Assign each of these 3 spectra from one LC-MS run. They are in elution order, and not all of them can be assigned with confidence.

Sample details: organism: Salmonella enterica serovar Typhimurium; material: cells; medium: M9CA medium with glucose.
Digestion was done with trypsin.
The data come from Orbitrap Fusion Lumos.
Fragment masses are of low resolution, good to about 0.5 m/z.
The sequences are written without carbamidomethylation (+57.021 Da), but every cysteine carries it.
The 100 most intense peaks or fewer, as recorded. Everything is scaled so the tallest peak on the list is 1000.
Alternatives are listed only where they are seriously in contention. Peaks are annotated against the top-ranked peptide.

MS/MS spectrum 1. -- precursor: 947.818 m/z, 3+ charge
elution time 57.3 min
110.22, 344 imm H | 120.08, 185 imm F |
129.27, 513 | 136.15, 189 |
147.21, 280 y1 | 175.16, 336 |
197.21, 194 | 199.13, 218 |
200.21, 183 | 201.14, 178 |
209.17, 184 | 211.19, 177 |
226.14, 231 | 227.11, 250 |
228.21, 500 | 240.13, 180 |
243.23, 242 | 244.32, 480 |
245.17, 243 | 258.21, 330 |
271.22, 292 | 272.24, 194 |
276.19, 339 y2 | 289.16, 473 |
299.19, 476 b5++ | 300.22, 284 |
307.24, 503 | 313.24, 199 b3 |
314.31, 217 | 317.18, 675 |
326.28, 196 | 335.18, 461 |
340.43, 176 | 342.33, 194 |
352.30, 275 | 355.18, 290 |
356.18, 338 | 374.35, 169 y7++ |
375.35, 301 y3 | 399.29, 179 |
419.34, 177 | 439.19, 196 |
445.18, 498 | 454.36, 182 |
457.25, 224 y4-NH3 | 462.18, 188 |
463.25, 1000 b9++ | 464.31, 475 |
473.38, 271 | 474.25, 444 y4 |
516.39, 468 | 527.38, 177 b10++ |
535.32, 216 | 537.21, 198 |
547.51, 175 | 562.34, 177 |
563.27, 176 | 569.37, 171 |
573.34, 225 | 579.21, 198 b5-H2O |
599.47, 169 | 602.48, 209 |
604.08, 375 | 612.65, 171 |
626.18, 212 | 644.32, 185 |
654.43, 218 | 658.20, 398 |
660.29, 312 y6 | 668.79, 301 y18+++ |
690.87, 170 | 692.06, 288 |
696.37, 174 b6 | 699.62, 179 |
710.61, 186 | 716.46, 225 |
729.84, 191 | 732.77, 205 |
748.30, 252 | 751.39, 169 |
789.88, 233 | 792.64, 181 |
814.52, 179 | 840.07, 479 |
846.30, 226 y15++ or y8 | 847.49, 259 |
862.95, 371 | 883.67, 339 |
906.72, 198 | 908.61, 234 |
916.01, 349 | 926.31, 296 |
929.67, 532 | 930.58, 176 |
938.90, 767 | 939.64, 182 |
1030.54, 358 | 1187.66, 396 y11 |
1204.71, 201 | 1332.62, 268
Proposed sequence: QLAM(ox)HVAASKPEFVKPEDVSADVVEK isolated at M+1
Reliability: favoured
Other candidates: Q(deam)LAM(ox)HVAASKPEFVKPEDVSADVVEK [outside chance]

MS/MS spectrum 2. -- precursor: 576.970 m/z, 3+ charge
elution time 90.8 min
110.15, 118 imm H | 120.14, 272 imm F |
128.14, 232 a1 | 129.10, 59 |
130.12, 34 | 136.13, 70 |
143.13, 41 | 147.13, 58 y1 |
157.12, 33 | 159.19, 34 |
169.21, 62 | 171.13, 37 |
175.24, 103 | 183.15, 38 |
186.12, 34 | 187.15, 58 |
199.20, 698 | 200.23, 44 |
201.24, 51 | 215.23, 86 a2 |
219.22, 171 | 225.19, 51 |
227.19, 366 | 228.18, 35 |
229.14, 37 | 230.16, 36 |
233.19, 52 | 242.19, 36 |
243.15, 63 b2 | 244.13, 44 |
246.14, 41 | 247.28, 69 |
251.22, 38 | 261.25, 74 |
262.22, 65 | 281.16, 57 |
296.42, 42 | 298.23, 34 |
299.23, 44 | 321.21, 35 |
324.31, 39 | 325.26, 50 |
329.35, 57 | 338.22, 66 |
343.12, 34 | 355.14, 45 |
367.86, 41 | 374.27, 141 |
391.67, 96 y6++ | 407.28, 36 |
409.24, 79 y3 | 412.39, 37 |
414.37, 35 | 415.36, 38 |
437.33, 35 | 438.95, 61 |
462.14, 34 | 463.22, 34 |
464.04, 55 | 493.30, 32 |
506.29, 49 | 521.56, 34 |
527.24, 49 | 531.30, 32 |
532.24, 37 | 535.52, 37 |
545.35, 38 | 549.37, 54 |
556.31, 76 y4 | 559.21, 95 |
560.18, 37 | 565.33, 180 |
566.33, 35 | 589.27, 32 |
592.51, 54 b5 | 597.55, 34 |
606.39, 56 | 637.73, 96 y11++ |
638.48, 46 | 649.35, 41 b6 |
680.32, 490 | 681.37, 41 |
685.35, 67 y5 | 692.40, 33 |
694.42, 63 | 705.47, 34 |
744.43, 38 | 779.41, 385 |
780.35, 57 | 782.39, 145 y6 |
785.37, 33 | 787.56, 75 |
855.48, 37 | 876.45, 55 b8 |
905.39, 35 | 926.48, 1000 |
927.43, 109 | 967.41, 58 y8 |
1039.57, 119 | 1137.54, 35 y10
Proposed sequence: (ac)-LSVLHGINAPEFFDK
Reliability: probable
Elemental formula: C81H121N19O23; Share of listed intensity explained: 19%; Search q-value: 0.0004

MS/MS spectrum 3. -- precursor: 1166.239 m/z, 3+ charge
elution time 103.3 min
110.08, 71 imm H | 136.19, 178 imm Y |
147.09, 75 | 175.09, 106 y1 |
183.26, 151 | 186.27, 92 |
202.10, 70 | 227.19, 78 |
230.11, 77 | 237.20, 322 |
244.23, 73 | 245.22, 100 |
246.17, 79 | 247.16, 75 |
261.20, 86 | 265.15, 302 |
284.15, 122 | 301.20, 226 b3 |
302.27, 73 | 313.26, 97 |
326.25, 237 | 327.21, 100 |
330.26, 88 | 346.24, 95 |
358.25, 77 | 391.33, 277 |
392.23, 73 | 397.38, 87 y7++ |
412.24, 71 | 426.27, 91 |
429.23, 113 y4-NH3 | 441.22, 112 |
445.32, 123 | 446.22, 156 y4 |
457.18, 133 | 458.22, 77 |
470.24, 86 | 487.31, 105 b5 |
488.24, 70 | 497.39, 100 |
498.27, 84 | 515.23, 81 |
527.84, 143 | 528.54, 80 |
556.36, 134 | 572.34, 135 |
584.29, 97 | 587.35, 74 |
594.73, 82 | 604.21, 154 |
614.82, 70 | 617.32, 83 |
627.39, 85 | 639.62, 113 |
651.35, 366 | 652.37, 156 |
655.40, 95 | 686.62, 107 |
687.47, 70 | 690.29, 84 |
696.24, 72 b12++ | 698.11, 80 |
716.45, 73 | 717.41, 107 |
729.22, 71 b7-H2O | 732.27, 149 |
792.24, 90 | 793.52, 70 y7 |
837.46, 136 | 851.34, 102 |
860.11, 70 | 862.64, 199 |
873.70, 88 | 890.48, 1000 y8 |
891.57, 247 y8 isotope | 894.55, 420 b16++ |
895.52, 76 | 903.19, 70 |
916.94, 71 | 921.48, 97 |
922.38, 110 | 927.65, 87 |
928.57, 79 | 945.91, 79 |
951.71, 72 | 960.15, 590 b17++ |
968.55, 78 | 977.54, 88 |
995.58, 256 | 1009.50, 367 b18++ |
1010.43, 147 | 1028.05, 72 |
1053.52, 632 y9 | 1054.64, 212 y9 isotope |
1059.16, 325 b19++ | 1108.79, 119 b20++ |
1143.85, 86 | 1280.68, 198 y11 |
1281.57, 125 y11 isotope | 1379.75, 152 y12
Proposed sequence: GQDDAIM(ox)EQHHIAPIDMVVVNLYPFAETVAR isolated at M+1
Reliability: secure
Elemental formula: C154H239N41O48S2; Share of listed intensity explained: 40%; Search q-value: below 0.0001